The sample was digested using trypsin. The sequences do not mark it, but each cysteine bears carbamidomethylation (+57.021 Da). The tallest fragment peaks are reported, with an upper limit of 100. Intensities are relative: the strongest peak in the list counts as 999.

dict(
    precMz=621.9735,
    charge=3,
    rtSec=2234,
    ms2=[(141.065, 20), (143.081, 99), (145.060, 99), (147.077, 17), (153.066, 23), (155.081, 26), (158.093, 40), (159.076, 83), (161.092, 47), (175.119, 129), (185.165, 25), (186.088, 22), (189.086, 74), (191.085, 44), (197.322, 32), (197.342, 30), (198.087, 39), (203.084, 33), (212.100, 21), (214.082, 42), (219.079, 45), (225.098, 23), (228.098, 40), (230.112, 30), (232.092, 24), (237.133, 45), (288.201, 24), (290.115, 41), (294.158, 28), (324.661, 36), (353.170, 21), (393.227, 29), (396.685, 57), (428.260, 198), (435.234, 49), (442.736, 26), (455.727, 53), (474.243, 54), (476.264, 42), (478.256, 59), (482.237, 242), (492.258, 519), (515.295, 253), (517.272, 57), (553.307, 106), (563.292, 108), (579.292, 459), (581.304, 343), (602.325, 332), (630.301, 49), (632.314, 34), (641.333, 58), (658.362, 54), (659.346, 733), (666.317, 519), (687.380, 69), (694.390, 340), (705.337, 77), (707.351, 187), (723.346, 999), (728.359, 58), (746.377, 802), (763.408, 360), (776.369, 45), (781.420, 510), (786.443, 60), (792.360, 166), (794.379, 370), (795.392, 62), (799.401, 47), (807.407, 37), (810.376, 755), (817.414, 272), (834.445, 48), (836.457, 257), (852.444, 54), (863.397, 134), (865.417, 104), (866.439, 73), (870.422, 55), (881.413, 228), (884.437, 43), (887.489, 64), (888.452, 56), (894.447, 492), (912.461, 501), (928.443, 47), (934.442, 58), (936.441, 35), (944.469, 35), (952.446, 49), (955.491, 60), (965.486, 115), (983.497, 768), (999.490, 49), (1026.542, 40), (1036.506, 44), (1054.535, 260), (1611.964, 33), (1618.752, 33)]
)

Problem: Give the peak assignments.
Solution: 175.119 -> y1, 288.201 -> y2, 435.234 -> y3, 492.258 -> y4, 579.292 -> y5, 666.317 -> y6, 723.346 -> y7, 810.376 -> y8, 881.413 -> y9, 952.446 -> y10, 189.086 -> b2, 482.237 -> b5, 581.304 -> b6, 694.390 -> b7, 781.420 -> b8, 912.461 -> b9, 983.497 -> b10, 1054.535 -> b11, 158.093 -> y1-17, 428.260 -> y4-64, 515.295 -> y5-64, 602.325 -> y6-64, 324.661 -> y6-18^2, 659.346 -> y7-64, 705.337 -> y7-18, 353.170 -> y7-18^2, 746.377 -> y8-64, 792.360 -> y8-18, 396.685 -> y8-18^2, 817.414 -> y9-64, 863.397 -> y9-18, 888.452 -> y10-64, 934.442 -> y10-18, 228.098 -> b3-18, 563.292 -> b6-18, 763.408 -> b8-18, 894.447 -> b9-18, 965.486 -> b10-18, 161.092 -> a2, 553.307 -> a6, 1026.542 -> a11, 141.065 -> TG-18 internal, 143.081 -> AA internal, 145.060 -> SG internal, 159.076 -> TG internal, 191.085 -> SM-28 internal, 203.084 -> MA internal, 214.082 -> SGS-18 internal, 219.079 -> SM internal, 230.112 -> AAS internal, 232.092 -> SGS internal, 237.133 -> VH internal, 290.115 -> SMA internal, 294.158 -> GVH internal, 393.227 -> GVHV internal

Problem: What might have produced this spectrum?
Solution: STGVHVLSMAASGSSGM[Oxidation]LR
ID confidence: 0.99

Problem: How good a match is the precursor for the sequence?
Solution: m/z calculated: 621.9732. Resulting error: +0.4 ppm.

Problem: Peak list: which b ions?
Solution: b2, b5, b6, b7, b8, b9, b10 and b11.